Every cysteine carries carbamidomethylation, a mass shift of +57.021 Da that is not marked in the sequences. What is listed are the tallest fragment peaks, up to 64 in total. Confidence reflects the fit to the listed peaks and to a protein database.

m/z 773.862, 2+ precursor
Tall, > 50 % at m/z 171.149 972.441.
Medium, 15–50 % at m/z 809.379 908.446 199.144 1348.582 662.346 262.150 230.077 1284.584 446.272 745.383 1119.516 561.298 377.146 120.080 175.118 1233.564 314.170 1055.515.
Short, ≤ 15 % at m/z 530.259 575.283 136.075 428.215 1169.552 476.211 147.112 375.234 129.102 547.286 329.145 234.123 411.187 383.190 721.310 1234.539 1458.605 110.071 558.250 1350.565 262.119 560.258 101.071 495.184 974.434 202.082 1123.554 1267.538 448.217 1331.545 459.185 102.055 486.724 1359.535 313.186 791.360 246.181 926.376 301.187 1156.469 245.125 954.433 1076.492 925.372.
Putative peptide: VVDNFYM[Oxidation]TDAISR
Assignment confidence: 99%
Modified residues: oxidation on M7; Formula: C67H103N17O23S; Explained intensity: 85%; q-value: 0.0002; Taxon: Marchantia polymorpha; Neutral mass: 1545.709 Da
Labelled peaks:
171.15,a2
972.44,y8
809.38,y7
908.45,y8-64
199.14,b2
1348.58,y11
662.35,y6
262.15,y2
230.08,internal DN
1284.58,y11-64
446.27,y4
745.38,y7-64
1119.52,y9
561.30,y5
377.15,internal DNF
120.08,immonium F
175.12,y1
1233.56,y10
314.17,b3
1055.52,y9-64
575.28,b5
136.08,immonium Y
428.22,b4
1169.55,y10-64
476.21,internal VDNF
375.23,y3
547.29,a5
329.15,internal VDN
234.12,internal NF-28
411.19,b4-17
721.31,b6-17
558.25,b5-17
262.12,internal NF
560.26,y9^2
202.08,internal DN-28
1331.55,y11-17
486.72,y8^2
791.36,y7-18
245.13,y2-17
954.43,y8-18

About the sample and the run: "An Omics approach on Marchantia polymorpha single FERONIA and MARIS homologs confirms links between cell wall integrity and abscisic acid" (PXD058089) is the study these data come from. The sample was prepared from Marchantia polymorpha. Sample details: run type: fraction series; material: thallus with rhizoids; pooled conditions: Tak-1, Tak-2, Mpfer-1, Mpmri-1; extract: strong cation exchange fractionation; fraction: SCX fraction 6. Digestion protease: trypsin. For these measurements the instrument was Q Exactive Plus and fragmentation was done by HCD.